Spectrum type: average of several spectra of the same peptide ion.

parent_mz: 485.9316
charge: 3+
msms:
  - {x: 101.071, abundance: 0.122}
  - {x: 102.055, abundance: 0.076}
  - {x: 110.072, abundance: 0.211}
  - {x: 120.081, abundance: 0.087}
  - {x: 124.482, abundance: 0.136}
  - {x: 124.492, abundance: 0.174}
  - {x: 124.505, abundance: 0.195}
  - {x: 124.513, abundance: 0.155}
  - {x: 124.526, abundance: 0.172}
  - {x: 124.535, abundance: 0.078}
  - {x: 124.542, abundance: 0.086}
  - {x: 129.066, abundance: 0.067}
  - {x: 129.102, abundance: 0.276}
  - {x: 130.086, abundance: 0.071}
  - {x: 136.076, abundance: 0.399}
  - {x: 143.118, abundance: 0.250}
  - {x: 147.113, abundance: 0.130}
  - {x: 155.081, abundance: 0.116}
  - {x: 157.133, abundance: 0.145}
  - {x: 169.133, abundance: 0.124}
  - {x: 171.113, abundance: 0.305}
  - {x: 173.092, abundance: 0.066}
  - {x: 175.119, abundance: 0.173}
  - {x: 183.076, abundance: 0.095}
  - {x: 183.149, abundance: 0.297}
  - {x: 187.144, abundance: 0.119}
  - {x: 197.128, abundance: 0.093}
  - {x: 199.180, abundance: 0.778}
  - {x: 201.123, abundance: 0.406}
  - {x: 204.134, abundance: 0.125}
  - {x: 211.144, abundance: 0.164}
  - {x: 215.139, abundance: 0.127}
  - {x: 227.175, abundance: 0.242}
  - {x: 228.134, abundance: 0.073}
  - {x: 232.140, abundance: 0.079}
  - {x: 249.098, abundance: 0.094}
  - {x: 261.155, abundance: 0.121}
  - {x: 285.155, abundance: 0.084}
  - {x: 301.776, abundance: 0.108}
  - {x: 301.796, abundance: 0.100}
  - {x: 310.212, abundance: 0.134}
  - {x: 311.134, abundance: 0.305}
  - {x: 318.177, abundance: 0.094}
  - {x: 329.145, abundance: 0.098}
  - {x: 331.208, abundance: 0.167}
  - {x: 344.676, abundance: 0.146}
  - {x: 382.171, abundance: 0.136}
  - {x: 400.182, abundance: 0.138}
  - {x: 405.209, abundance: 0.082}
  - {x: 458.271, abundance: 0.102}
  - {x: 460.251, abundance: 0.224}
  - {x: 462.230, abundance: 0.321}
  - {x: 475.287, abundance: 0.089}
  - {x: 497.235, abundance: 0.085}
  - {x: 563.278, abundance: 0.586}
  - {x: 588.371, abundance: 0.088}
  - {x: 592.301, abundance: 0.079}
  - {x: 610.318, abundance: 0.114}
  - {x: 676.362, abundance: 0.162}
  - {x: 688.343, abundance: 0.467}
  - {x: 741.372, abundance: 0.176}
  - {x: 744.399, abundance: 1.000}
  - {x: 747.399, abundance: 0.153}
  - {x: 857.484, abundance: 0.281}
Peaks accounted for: 147.113 [y1], 204.134 [y2], 318.177 [y3], 405.209 [y4], 462.230 [y5], 563.278 [y6], 676.362 [y7], 747.399 [y8], 329.145 [b3], 400.182 [b4], 497.235 [b5], 610.318 [b6], 129.102 [y1-H2O], 130.086 [y1-NH3], 183.076 [b2-H2O], 311.134 [b3-H2O], 382.171 [b4-H2O], 102.055 [a1], 173.092 [a2], 310.212 [PIV internal], 101.071 [Imm-Q]
Putative peptide: EAQAPIVAITGSNGK (prob. 99%)
Modified residues: none | Molecular formula: C62H106N18O22 | Monoisotopic mass: 1454.7729 Da | Share of listed intensity explained: 28% | Protein: UDP-N-acetylmuramoylalanine--D-glutamate ligase (murD, P14900) | Protein positions: 102-116 | Taxon: Escherichia coli | Order not shown by the fragments: E1-Q3

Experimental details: In terms of species, the sample is from Escherichia coli. Fragment ions were generated by HCD.